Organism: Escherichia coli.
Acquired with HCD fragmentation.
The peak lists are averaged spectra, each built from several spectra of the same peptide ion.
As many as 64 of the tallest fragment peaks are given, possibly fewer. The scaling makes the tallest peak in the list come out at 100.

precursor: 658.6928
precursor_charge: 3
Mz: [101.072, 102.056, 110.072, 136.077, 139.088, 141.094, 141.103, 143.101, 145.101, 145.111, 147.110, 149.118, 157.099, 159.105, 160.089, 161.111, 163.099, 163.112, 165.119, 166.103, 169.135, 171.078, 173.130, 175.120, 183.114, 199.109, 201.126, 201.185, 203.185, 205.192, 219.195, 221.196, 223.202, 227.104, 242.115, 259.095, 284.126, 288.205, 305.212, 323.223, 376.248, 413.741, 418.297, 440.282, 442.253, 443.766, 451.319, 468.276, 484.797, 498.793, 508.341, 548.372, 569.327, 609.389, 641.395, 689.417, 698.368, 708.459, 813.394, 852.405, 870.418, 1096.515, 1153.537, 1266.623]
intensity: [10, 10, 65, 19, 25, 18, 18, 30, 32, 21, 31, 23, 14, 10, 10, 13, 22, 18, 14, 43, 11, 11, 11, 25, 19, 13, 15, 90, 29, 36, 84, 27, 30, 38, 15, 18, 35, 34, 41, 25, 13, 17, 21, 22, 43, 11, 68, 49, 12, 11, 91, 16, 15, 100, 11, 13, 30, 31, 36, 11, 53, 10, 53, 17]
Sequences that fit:
1. [+304.2054]-YTEN[+0.9840]GPEGLVTGK[+304.2054] - very high, 99%
Chemical formula: C73[13C]14H140N20[15N]2O29
Calculated monoisotopic mass: 1973.0567 Da
Source protein: FMN-dependent NADH:quinone oxidoreductase (azoR, P41407)
Location: 121-133
Protein's organism: Escherichia coli
Order not shown by the fragments: P6-E7
Marked peaks:
102.056	imm. E
136.077	imm. Y
284.126	int(GPE)
305.212	cleaved tag
440.282	a1
451.319	y1
468.276	b1
508.341	y2
569.327	b2
609.389	y3
698.368	b3
708.459	y4
813.394	b4
852.405	b5-18
870.418	b5
1096.515	b7
1153.537	b8
1266.623	b9